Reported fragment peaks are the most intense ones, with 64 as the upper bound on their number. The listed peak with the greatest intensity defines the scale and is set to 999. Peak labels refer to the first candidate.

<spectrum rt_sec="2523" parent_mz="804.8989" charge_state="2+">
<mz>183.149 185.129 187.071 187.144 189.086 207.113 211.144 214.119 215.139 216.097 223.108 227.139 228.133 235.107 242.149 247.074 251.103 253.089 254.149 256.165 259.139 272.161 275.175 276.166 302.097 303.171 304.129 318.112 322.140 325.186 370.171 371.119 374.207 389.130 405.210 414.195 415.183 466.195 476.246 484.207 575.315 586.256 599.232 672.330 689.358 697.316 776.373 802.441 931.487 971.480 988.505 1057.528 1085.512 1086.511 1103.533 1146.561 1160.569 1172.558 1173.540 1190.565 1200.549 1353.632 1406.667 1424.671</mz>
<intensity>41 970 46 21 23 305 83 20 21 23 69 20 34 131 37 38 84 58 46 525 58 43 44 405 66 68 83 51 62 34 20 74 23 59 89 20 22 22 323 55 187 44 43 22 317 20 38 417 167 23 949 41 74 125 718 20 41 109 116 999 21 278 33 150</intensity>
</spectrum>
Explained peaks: y2+ 276.17 | y3+ 405.21 | y4+ 476.25 | y5+ 575.32 | y6+ 689.36 | y7+ 802.44 | y8+ 931.49 | y9+ 988.51 | y10+ 1103.53 | y11+ 1190.57 | y12+ 1353.63 | y13+ 1424.67 | b2+ 185.13 | b3+ 256.17 | y2-NH3+ 259.14 | y6-NH3+ 672.33 | y9-NH3+ 971.48 | y10-NH3+ 1086.51 | y11-H2O+ 1172.56 | y11-NH3+ 1173.54 | y13-H2O+ 1406.67 | GE internal 187.07 | AY-CO internal 207.11 | NV internal 214.12 | YS-CO internal 223.11 | LN internal 228.13 | AY internal 235.11 | YS internal 251.10 | N(deam)GE internal 302.10 | AYS-H2O internal 304.13 | AYS internal 322.14 | SN(deam)GE internal 389.13 | GELN internal 414.20 | N(deam)GEL internal 415.18
Putative peptide: ALAYSN(deam)GELNVAETR
ID confidence: confident, 99%
Bond coverage: 12 of 14
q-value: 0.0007
Protein: Guanine nucleotide-binding protein subunit beta-like protein (LMXM_06_0030, E9AKN1)
Observed mass: 1607.783 Da
Residues the ladder does not order: A1-L2, T14-R15

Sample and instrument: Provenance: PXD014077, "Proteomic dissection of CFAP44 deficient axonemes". Origin (species): Leishmania mexicana MHOM/GT/2001/U1103. Promastigotes extracted with 1% octylglucoside, then 1M NaCl; flagellar skeletons purified by sucrose gradient centrifugation; FASP tryptic digestion; LC-MS/MS on Q Exactive; label-free quantitation (SINQ). Recorded for this sample: strain: MHOM/GT/2001/U1103 Cas9 T7; material: flagellar skeletons (axonemes) of promastigotes; genotype: parental (Cas9 T7); extract: detergent- and salt-insoluble flagellar skeleton fraction. The proteins were cleaved with trypsin. The mass spectrometer used was Q Exactive, with HCD as the fragmentation method.